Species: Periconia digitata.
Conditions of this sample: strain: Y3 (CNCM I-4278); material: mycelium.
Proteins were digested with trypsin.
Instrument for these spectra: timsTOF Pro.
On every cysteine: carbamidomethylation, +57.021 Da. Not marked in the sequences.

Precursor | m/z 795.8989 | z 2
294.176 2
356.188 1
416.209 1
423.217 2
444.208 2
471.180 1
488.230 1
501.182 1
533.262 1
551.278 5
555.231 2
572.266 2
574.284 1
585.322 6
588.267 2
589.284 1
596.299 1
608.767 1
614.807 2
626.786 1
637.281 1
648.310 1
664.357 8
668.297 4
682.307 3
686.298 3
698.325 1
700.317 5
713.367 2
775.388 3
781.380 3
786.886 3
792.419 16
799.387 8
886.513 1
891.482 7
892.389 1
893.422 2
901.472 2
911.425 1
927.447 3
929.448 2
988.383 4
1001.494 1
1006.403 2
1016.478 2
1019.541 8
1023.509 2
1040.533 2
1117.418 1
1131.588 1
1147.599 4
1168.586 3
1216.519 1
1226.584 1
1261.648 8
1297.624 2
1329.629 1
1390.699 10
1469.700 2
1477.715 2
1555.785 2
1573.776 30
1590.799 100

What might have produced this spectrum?
LSENQQVQLQEFK
Confidence: 99%

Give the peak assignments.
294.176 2 y2+
356.188 1 internal-QQV
416.209 1 a4+
423.217 2 y3+
444.208 2 b4+
471.180 1 none
488.230 1 none
501.182 1 none
533.262 1 y4-H2O+
551.278 5 y4+
555.231 2 b5-NH3+
572.266 2 b5+
574.284 1 none
585.322 6 none
588.267 2 none
589.284 1 none
596.299 1 none
608.767 1 none
614.807 2 none
626.786 1 none
637.281 1 none
648.310 1 none
664.357 8 y5+
668.297 4 none
682.307 3 b6-H2O+
686.298 3 none
698.325 1 none
700.317 5 b6+
713.367 2 none
775.388 3 y6-NH3+
781.380 3 b7-H2O+
786.886 3 precursor-H2O++
792.419 16 y6+
799.387 8 b7+
886.513 1 none
891.482 7 y7+
892.389 1 none
893.422 2 none
901.472 2 none
911.425 1 none
927.447 3 b8+
929.448 2 none
988.383 4 none
1001.494 1 none
1006.403 2 none
1016.478 2 none
1019.541 8 y8+
1023.509 2 b9-NH3+
1040.533 2 b9+
1117.418 1 none
1131.588 1 none
1147.599 4 y9+
1168.586 3 b10+
1216.519 1 none
1226.584 1 none
1261.648 8 y10+
1297.624 2 b11+
1329.629 1 none
1390.699 10 y11+
1469.700 2 none
1477.715 2 y12+
1555.785 2 none
1573.776 30 none
1590.799 100 precursor+

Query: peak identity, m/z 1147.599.
That's y9+ at m/z 1147.599, in other words the last 9 residues (QQVQLQEFK), charge 1+.

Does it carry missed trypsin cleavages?
No missed sites.